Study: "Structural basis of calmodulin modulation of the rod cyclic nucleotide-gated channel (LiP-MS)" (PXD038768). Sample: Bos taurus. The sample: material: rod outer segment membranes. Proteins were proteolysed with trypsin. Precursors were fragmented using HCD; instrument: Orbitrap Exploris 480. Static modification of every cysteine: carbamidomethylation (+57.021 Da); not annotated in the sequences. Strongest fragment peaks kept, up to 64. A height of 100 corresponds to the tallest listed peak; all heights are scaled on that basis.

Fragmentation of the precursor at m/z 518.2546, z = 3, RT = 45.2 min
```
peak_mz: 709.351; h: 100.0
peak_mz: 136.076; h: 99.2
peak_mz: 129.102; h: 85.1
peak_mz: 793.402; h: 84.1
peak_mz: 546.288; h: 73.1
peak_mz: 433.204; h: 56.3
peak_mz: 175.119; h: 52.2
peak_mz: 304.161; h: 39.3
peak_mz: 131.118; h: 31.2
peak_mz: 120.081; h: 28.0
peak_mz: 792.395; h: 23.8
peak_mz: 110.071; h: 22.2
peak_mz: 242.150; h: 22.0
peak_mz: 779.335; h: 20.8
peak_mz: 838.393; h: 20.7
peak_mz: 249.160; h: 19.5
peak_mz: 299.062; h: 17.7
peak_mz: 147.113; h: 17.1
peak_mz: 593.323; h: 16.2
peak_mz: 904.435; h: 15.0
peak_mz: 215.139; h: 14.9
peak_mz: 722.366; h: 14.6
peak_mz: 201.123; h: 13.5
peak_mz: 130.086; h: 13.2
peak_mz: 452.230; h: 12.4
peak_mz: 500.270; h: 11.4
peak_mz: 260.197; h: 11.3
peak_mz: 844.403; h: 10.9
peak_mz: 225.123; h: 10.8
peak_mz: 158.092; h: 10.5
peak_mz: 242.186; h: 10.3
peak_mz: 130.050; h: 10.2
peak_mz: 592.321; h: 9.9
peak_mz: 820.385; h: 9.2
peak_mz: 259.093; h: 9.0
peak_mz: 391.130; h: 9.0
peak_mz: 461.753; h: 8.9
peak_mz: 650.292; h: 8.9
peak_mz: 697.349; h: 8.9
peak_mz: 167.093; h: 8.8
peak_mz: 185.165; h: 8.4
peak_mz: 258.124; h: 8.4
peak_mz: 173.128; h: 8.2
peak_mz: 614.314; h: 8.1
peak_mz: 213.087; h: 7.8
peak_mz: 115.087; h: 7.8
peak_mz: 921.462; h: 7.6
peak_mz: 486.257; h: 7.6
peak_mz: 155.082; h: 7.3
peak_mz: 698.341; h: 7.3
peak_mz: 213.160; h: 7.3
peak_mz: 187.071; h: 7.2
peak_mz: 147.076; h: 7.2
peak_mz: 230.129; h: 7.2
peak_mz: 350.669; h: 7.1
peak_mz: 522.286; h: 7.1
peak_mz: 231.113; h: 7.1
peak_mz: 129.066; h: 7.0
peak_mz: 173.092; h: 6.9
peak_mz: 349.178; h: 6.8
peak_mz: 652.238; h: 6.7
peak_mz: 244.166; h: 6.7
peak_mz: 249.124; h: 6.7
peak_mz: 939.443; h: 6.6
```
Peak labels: [(136.076, "immonium Y"), (158.092, "y1-NH3"), (175.119, "y1"), (242.186, "b2"), (259.093, "internal EE"), (304.161, "y2"), (349.178, "b6-H2O++"), (433.204, "y3"), (486.257, "b4"), (546.288, "y4"), (614.314, "b5"), (697.349, "b6-H2O"), (698.341, "b6-NH3"), (709.351, "y5"), (820.385, "y6-H2O"), (838.393, "y6"), (844.403, "b7"), (939.443, "y7")]
Peptide: LKEDQTEYLEER (98%)
Formula: C66H105N17O26 | Calculated mass: 1551.7417 Da | Error: +0.2 ppm | Cleavages seen: 9 of 11 | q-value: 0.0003 | Termini: one end was not made by the enzyme | Order not fixed by the main ion series: L1-K2, E3-D4